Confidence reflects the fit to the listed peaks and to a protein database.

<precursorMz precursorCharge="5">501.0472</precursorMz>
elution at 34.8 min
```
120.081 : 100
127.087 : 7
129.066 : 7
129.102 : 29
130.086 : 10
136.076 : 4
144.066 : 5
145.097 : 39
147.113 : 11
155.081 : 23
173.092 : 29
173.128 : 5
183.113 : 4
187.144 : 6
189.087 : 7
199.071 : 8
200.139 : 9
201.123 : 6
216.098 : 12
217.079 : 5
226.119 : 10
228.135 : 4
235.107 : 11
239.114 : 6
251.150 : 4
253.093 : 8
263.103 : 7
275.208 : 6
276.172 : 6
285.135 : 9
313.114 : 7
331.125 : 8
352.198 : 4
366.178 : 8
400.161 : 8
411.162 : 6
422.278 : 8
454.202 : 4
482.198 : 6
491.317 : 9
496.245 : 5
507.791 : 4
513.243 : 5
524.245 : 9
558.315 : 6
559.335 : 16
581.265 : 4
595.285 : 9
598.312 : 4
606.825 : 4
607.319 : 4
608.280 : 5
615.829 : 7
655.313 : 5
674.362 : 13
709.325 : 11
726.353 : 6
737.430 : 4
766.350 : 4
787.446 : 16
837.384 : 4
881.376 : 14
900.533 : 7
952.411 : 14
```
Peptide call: ATAGDTHLGGQDFDTNLLDHFKK, 99%
Modifications: none; Molecular formula: C109H165N31O37; Theoretical neutral mass: 2500.1983 Da; Matched intensity: 73%; Bonds covered: 11 of 22; Protein match: non-chaperonin molecular chaperone ATPase (AA0117_g8627, A0A177DPM7); Measured neutral mass: 2500.200 Da
Fragment annotation: 120.081 Imm-F; 145.097 a2; 173.092 b2; 129.102 y1-H2O; 155.081 b2-H2O; 787.446 y6; 559.335 y4; 674.362 y5; 216.098 int TN; 147.113 y1; 235.107 int DF-CO; 130.086 y1-NH3; 226.119 b3-H2O; 285.135 int HF; 200.139 int NL-CO; 253.093 int DH; 422.278 y3; 366.178 int LDH; 400.161 int DHF; 331.125 int DTN; 129.066 int AG; 615.829 y10^2; 313.114 int DTN-H2O; 900.533 y7; 263.103 int DF; 275.208 y2; 239.114 int TH; 558.315 y9^2; 411.162 int GDTH; 276.172 int FK; 513.243 int LDHF; 507.791 y8^2; 606.825 y10-H2O^2; 228.135 int NL; 251.150 int HL; 352.198 int THL; 607.319 y10-NH3^2

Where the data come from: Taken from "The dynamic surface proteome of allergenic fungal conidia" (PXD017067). Conditions of this sample: organism: Alternaria alternata; material: resting conidia. The protease here was trypsin. Spectra were acquired on Q Exactive.